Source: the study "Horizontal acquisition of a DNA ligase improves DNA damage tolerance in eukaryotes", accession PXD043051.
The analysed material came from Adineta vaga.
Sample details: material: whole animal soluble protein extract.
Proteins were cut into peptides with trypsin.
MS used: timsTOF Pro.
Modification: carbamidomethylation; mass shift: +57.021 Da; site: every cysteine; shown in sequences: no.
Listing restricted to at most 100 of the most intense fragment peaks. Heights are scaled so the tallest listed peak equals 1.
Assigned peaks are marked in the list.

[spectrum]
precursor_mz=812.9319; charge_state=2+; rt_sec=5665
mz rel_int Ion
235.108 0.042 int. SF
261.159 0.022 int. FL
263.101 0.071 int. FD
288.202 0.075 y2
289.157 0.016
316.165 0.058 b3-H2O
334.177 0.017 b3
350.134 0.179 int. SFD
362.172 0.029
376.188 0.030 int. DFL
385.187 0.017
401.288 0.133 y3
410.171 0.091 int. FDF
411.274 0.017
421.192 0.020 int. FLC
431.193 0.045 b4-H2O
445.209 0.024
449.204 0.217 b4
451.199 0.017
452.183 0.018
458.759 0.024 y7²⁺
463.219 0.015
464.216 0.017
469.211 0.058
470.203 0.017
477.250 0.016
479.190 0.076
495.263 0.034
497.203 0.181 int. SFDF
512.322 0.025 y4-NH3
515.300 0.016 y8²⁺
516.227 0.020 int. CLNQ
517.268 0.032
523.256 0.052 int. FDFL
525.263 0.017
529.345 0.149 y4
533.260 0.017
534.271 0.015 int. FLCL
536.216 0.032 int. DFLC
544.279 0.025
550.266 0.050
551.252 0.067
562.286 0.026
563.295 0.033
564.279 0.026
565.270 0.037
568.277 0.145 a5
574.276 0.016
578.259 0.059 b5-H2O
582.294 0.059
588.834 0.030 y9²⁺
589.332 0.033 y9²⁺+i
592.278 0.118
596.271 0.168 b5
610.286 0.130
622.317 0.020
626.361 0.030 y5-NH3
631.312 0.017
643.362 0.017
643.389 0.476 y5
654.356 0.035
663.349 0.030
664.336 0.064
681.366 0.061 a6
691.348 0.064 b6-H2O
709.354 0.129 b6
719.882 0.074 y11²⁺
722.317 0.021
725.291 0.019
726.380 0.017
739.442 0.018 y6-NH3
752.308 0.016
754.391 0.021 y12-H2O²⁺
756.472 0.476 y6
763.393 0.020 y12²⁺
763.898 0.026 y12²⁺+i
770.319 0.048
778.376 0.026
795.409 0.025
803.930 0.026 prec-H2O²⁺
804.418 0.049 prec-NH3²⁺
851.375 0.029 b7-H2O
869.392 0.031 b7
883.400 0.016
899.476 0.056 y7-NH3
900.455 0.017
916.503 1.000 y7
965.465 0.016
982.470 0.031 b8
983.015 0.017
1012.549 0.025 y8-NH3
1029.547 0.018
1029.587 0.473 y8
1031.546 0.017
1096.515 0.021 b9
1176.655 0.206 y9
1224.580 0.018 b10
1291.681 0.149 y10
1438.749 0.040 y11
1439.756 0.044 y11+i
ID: VSFDFLCLNQLIR
ID confidence: very high
Error: +3.0 ppm | Explained intensity: 79% | Cleavages seen: 11 of 12 | Order not fixed by the main ion series: I12-R13